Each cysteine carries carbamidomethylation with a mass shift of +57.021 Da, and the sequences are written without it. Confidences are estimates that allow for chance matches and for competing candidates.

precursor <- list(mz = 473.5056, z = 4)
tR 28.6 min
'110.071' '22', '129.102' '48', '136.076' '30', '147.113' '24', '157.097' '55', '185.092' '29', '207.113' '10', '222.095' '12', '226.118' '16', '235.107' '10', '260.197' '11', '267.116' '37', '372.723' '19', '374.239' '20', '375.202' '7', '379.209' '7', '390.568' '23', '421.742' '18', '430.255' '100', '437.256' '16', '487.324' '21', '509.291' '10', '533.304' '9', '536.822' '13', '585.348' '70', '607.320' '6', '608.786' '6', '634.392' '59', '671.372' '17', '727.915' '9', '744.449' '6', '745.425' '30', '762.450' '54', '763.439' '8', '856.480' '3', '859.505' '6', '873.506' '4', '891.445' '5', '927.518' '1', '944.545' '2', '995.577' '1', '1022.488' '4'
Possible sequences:
- MYAALGDPKAPGLGAFRR 0.90
Calculated mass: 1889.9934 Da
Bonds covered: 7 of 17
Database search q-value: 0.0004
Protein match: DNA-dependent protein kinase catalytic subunit (PRKDC, P78527)
Location: 3613-3630
Marked peaks:
  136.076 Imm-Y
  226.118 int APG
  267.116 a2
  390.568 y11^3
  437.256 y8^2
  509.291 y15^3
  536.822 y10^2
  585.348 y11^2
  671.372 y13^2
  727.915 y14^2
  763.439 y15^2
  856.480 y8-NH3
  873.506 y8
  927.518 y9-NH3
  944.545 y9

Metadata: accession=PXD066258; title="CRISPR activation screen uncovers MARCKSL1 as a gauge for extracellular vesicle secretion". Taxon: Homo sapiens. Digested with trypsin. The peptide ions were fragmented by HCD.